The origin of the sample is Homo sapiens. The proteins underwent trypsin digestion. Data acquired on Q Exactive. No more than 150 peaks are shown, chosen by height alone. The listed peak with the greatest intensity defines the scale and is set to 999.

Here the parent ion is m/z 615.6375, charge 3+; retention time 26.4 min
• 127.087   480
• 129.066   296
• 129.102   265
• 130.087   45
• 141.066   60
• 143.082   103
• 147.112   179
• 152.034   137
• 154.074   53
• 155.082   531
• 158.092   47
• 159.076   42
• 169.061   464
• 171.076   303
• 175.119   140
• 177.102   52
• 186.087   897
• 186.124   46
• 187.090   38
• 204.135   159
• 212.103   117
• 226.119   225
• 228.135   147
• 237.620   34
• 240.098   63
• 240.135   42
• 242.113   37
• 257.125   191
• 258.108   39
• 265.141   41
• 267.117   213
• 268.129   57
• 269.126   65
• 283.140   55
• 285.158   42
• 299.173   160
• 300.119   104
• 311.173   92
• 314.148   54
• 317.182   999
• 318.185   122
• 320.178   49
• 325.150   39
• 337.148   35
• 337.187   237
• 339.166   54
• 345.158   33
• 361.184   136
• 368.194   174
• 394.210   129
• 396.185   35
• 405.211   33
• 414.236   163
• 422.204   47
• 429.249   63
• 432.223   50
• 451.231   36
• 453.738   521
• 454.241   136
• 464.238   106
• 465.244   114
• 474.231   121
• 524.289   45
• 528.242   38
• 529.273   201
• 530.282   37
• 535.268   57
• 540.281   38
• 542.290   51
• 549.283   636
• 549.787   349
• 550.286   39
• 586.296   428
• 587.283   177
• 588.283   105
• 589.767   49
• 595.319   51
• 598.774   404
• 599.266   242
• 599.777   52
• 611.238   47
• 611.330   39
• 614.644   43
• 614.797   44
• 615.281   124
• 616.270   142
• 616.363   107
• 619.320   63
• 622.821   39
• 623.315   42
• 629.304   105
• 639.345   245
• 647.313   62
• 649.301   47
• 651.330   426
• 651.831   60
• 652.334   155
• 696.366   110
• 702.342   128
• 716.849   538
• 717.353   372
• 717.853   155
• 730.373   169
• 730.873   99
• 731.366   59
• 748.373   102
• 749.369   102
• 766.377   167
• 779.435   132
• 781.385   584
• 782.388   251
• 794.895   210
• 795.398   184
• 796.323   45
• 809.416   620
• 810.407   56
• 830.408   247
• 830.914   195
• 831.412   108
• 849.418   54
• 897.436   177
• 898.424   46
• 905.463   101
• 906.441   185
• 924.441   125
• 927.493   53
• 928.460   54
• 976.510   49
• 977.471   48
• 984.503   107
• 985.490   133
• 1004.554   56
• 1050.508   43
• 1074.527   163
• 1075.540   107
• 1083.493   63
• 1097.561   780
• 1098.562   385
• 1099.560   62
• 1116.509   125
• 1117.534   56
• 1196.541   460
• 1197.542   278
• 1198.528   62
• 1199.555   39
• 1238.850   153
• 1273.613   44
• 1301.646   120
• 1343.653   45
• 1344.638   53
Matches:
1. GQAGVMGFP(ox)GPKGAAGEP(ox)GK (strong, 90%)
Mods: oxidation on P9 and oxidation on P18
Theoretical neutral mass: 1843.8887 Da
Precursor error: +1.1 ppm
Cleavages seen: 13 of 19
Source protein: Collagen alpha-1(I) chain (COL1A1, P02452)
Location: 575-594
Species: Homo sapiens
Measured neutral mass: 1843.891 Da
Matched peaks:
| m/z | ion |
|---|---|
| 317.182 | y3 |
| 186.087 | b2 |
| 1097.561 | y12 |
| 549.283 | y12++ |
| 716.849 | y15++ |
| 169.061 | b2-NH3 |
| 651.330 | y14++ |
| 1098.562 | y12 isotope |
| 717.353 | y15++ isotope |
| 549.787 | y12++ isotope |
| 129.102 | y1-H2O |
| 830.408 | y18++ |
| 794.895 | y17++ |
| 830.914 | y18++ isotope |
| 257.125 | b3 |
| 795.398 | y17++ isotope |
| 147.112 | y1 |
| 766.377 | y16++ |
| 299.173 | y3-H2O |
| 204.135 | y2 |
| 717.853 | y15++ 2nd isotope |
| 228.135 | int AGV |
| 702.342 | y8 |
| 318.185 | y3 isotope |
| 1301.646 | y14 |
| 831.412 | y18++ 2nd isotope |
| 984.503 | y11 |
| 300.119 | int GEP(ox) |
| 240.098 | b3-NH3 |
| 1099.560 | y12 2nd isotope |
| 651.831 | y14++ isotope |
| 268.129 | int P(ox)GP |
| 314.148 | b4 |
| 927.493 | y10 |
| 158.092 | a2 |
| 186.124 | y2-H2O |
| 130.087 | y1-NH3 |
| 258.108 | int AGE |
| 550.286 | y12++ 2nd isotope |
| 622.821 | y13++ |
| 187.090 | b2 isotope |
| 540.281 | y12-H2O++ |
| 396.185 | b5-NH3 |
| 345.158 | int GVMG |